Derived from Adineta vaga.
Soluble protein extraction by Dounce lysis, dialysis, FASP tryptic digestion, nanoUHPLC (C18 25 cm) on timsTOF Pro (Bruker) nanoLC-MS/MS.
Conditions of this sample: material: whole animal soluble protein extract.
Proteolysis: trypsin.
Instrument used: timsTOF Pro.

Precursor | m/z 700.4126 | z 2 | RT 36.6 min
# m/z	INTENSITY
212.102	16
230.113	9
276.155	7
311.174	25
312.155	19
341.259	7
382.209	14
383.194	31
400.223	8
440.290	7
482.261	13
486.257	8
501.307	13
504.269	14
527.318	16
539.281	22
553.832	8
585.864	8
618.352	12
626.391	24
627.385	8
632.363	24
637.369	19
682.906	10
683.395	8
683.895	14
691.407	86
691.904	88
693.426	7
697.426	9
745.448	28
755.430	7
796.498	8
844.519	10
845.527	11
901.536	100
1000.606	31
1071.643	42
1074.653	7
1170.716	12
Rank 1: QTVAVGVIKEVEK (prob. 99%)
PTMs: none; Chemical formula: C62H110N16O20; Calculated monoisotopic mass: 1398.8082 Da; Precursor mass error: +1.7 ppm; Matched intensity: 84%; Bond coverage: 9 of 12; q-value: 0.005; Measured neutral mass: 1398.811 Da; Residues the ladder does not order: Q1-T2, E10-V11, E12-K13
Assigned peaks:
212.102: b2-H2O
230.113: b2
276.155: y2
311.174: b3-H2O
312.155: b3-NH3
382.209: b4-H2O
383.194: b4-NH3
400.223: b4
482.261: b5-NH3
486.257: y4-H2O
504.269: y4
527.318: y10-H2O²⁺
539.281: b6-NH3
553.832: b11-H2O²⁺
585.864: y11²⁺
618.352: b12-H2O²⁺
627.385: y12-H2O²⁺
632.363: y5
637.369: b7-H2O
691.407: precursor-H2O²⁺
691.904: precursor-NH3²⁺
745.448: y6
844.519: y7
901.536: y8
1000.606: y9
1071.643: y10
1170.716: y11